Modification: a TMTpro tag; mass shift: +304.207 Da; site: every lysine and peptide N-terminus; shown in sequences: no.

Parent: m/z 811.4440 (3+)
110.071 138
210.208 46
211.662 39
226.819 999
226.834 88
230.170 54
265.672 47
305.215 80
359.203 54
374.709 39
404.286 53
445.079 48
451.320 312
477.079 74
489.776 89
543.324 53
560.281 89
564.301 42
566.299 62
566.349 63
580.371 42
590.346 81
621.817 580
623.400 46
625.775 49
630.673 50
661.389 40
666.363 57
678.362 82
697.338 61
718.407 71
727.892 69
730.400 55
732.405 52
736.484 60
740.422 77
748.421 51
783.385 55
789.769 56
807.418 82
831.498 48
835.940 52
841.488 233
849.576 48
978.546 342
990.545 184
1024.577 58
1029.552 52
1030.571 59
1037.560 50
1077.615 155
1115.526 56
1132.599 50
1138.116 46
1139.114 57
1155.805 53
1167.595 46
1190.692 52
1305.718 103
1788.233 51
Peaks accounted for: 110.071 [imm. H]; 305.215 [cleaved tag]; 359.203 [y3]; 489.776 [y9^2]; 543.324 [y5]; 564.301 [b8^2]; 590.346 [b3]; 621.817 [b9^2]; 661.389 [b4]; 678.362 [b10^2]; 727.892 [b11^2]; 730.400 [b5-18]; 748.421 [b5]; 841.488 [y8]; 978.546 [y9]; 990.545 [b7]; 1037.560 [b17^2]; 1077.615 [y10]; 1190.692 [y11]; 1305.718 [y12]
Candidate: GLDASIEHDIVHGLQALPSR
Confidence in the match: secure
Modified residues: only the fixed ones | Chemical formula: C100[13C]7H175N29[15N]2O33 | Precursor error: -1.7 ppm | Share of listed intensity explained: 42% | Backbone bonds with an ion: 11 of 19 | Neutral mass: 2431.310 Da

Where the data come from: The peptides result from digestion with trypsin. Spectra were acquired on Orbitrap Fusion Lumos.